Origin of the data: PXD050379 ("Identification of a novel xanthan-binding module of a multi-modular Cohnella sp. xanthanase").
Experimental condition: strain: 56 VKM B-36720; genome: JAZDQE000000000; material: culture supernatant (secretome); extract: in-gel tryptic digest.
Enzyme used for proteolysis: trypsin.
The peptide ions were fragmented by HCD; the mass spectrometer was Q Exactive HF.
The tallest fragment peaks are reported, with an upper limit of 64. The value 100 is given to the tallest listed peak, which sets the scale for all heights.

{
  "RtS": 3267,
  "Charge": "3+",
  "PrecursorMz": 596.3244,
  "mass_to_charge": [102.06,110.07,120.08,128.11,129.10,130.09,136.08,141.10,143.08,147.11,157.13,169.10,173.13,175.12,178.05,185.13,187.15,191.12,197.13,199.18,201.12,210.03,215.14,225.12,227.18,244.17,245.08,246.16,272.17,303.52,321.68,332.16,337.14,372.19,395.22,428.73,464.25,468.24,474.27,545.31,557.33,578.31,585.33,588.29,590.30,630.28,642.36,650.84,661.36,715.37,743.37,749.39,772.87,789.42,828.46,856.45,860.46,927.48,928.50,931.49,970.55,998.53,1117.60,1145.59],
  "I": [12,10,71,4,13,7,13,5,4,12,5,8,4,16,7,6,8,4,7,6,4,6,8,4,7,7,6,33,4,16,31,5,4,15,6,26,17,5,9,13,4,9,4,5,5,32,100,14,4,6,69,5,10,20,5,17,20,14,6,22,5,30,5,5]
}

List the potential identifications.
RGASEELIAAFPAIDAR (confidence 99%)

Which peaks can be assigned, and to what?
175.12 y1, 246.16 y2, 474.27 y4, 545.31 y5, 642.36 y6, 321.68 y6++, 789.42 y7, 395.22 y7++, 860.46 y8, 931.49 y9, 630.28 b6, 743.37 b7, 372.19 b7++, 856.45 b8, 428.73 b8++, 927.48 b9, 464.25 b9++, 998.53 b10, 1145.59 b11, 715.37 a7, 828.46 a8, 1117.60 a11, 141.10 int. PA-CO, 143.08 int. AA, 157.13 int. IA-CO, 169.10 int. PA, 185.13 int. IA, 199.18 int. LI-CO, 227.18 int. LI, 102.06 imm(E), 120.08 imm(F)

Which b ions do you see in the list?
b6, b7, b8, b9, b10 and b11.

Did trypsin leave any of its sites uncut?
Yes; the enzyme missed 1, after R1.

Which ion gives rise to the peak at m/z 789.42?
The m/z 789.42 peak is y7, meaning the last 7 residues (FPAIDAR), charge 1+.

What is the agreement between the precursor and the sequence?
The calculated m/z is 596.3197, so the error is +7.8 ppm.